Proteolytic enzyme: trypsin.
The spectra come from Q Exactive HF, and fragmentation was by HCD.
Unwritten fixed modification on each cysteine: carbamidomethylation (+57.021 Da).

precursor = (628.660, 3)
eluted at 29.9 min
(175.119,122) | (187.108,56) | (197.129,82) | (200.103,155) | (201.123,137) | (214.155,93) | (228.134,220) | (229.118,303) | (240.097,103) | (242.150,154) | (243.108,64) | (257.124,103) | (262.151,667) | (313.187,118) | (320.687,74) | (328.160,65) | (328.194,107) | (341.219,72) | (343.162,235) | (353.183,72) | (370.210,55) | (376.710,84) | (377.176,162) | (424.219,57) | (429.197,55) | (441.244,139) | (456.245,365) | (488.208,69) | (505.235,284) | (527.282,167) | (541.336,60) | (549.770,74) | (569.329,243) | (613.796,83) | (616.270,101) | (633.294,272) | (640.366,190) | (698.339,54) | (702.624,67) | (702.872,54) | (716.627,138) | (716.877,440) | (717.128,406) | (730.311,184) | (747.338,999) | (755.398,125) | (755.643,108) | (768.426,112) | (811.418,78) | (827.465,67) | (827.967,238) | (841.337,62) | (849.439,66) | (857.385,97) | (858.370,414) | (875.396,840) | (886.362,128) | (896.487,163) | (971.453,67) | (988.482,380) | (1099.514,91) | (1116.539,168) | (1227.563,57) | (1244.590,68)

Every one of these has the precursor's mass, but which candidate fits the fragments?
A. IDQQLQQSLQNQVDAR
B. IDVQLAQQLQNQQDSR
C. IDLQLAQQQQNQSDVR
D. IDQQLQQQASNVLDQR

Option B, IDVQLAQQLQNQQDSR. Per candidate, the matched b and y ions number 2 for A, 16 for B, 2 for C and 2 for D.

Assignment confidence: 0.99
Explained peaks:
| m/z | ion |
|---|---|
| 175.119 | y1 |
| 200.103 | internal AQ |
| 201.123 | a2 |
| 214.155 | internal QL-CO |
| 228.134 | internal VQ |
| 229.118 | b2 |
| 242.150 | internal QL |
| 243.108 | internal QN |
| 257.124 | internal QQ |
| 262.151 | y2 |
| 313.187 | internal QLA |
| 328.160 | internal AQQ |
| 341.219 | internal VQL |
| 343.162 | internal DVQ |
| 370.210 | internal QQL |
| 377.176 | y3 |
| 429.197 | y7-H2O++ |
| 441.244 | internal QLAQ |
| 456.245 | b4 |
| 488.208 | y4-NH3 |
| 505.235 | y4 |
| 541.336 | a5 |
| 549.770 | y9-H2O++ |
| 569.329 | b5 |
| 613.796 | y10-H2O++ |
| 616.270 | y5-NH3 |
| 633.294 | y5 |
| 640.366 | b6 |
| 730.311 | y6-NH3 |
| 747.338 | y6 |
| 768.426 | b7 |
| 857.385 | y7-H2O |
| 858.370 | y7-NH3 |
| 875.396 | y7 |
| 896.487 | b8 |
| 971.453 | y8-NH3 |
| 988.482 | y8 |
| 1099.514 | y9-NH3 |
| 1116.539 | y9 |
| 1227.563 | y10-NH3 |
| 1244.590 | y10 |